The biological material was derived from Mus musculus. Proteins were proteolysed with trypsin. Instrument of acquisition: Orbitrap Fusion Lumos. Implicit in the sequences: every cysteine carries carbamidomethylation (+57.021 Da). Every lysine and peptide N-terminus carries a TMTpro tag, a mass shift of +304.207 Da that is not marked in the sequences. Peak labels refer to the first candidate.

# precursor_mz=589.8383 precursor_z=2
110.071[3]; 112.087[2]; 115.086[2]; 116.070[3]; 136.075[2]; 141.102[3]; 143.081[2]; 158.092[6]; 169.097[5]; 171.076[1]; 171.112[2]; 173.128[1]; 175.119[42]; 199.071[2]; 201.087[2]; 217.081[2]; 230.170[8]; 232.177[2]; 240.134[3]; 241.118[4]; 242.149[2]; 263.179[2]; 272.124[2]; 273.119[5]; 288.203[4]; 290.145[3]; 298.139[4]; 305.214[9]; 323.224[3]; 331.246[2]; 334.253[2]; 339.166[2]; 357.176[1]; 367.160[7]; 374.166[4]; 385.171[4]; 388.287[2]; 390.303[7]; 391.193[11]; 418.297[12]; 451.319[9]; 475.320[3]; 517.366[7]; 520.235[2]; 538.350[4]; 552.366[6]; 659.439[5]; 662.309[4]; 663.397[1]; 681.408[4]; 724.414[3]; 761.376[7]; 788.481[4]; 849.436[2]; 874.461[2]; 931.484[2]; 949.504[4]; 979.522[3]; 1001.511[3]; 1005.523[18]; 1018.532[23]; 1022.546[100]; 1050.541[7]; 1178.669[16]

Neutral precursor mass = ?
1177.662 Da, which is the difference m/z − 1.00728 multiplied by 2.

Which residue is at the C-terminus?
R = arginine.

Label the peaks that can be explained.
175.12 -> y1 +R, 290.15 -> y2 +D, 391.19 -> y3 +T, 520.24 -> y4 +E, 662.31 -> y6 +AA, 761.38 -> y7 +V, 418.30 -> b1 +I, 517.37 -> b2 +V, 659.44 -> b4 +AA, 788.48 -> b5 +E, 158.09 -> y1-NH3, 273.12 -> y2-NH3, 374.17 -> y3-NH3, 390.30 -> a1, 1178.67 -> precursor, 242.15 -> int. VAA, 272.12 -> int. AAE, 112.09 -> Imm-R-NH3, 305.21 -> tag ion

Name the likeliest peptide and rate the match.
IVAAETDR (confidence 99%)